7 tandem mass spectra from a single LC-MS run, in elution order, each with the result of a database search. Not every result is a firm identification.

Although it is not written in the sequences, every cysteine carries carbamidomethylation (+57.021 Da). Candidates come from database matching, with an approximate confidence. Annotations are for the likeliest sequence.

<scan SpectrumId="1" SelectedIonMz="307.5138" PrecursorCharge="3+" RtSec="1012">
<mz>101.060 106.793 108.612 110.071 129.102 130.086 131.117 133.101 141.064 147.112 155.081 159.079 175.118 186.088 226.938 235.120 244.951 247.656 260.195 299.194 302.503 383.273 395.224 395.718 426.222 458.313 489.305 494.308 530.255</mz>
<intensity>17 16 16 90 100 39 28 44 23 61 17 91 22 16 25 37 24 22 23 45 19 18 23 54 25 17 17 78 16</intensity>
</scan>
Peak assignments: none
Candidate peptides: unassigned

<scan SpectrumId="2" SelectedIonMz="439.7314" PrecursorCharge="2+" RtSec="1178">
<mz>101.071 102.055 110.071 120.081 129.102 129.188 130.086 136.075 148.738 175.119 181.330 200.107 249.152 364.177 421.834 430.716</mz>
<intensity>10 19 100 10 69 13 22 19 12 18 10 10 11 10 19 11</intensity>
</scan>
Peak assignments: none
Candidate peptides: none found

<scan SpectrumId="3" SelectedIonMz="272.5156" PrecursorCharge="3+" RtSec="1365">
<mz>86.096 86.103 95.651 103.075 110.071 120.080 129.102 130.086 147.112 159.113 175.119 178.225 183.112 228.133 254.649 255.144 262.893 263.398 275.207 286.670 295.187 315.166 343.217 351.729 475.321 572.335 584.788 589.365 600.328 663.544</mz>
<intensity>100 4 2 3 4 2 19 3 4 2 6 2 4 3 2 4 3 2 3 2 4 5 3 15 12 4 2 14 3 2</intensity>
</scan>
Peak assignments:
y1	147.11
y2	275.21
y4	475.32
y4^3+	159.11
y5	589.37
y5^2+	295.19
y6^2+	351.73
y1-H2O	129.10
y1-NH3	130.09
y5-NH3	572.34
y5-NH3^2+	286.67
y6-NH3^2+	343.22
int(LN)	228.13
int(LNS)	315.17
imm(L/I)	86.10
Candidate peptides: {"ILNSLKK": 0.90}
Mods: none
Intensity explained: 82%
Bond coverage: 5 of 6
Residues the ladder does not order: S4-L5

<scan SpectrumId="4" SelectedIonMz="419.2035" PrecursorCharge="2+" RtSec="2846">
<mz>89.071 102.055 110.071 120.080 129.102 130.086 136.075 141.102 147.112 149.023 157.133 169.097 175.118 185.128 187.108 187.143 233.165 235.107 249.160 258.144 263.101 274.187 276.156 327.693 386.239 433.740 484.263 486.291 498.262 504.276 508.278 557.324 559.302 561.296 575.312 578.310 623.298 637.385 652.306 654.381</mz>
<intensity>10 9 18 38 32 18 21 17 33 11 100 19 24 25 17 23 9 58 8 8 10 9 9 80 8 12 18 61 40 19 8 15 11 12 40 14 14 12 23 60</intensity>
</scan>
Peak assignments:
y1	175.12
y2	274.19
y4	504.28
y5	575.31
b2	263.10
a2	235.11
imm(E)	102.06
imm(F)	120.08
Candidate peptides: {"DFATEVR": 0.65}

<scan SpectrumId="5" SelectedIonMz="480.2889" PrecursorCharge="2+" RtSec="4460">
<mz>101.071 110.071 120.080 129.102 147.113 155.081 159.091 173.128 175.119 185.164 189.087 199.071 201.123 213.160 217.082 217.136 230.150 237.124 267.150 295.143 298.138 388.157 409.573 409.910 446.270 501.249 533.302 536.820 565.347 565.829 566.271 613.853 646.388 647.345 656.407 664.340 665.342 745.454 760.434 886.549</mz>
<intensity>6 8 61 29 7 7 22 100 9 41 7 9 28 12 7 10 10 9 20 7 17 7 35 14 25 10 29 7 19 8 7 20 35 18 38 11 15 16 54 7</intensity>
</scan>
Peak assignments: none
Candidate peptides: no peptide assigned

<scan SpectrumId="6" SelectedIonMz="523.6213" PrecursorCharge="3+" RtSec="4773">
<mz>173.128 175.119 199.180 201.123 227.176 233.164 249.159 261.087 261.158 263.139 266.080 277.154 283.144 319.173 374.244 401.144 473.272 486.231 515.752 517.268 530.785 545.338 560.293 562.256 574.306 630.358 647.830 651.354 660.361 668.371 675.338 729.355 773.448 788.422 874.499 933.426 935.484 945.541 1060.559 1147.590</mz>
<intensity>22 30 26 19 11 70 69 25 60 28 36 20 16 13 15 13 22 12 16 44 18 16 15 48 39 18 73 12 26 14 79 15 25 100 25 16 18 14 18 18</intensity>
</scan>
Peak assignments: none
Candidate peptides: unidentified

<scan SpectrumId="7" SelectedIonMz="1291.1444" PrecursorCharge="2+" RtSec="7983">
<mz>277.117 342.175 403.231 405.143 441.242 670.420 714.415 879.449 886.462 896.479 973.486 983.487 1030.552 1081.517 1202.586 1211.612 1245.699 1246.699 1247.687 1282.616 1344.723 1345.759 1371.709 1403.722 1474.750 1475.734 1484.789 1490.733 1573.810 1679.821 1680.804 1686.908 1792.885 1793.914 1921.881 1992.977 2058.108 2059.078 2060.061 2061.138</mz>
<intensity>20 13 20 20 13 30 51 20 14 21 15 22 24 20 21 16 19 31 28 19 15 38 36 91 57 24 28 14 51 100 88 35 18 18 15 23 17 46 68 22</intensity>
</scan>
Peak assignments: none
Candidate peptides: no confident match

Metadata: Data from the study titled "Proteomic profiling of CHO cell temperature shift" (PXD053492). The sample originates from Cricetulus griseus. Sample details: strain: CHO-K1 (monoclonal antibody producing); material: cells; medium: SFM-II; treatment: temperature shift to 31 °C. Peptides were produced with trypsin as the protease. Fragment spectra were generated by HCD and measured on Orbitrap Eclipse.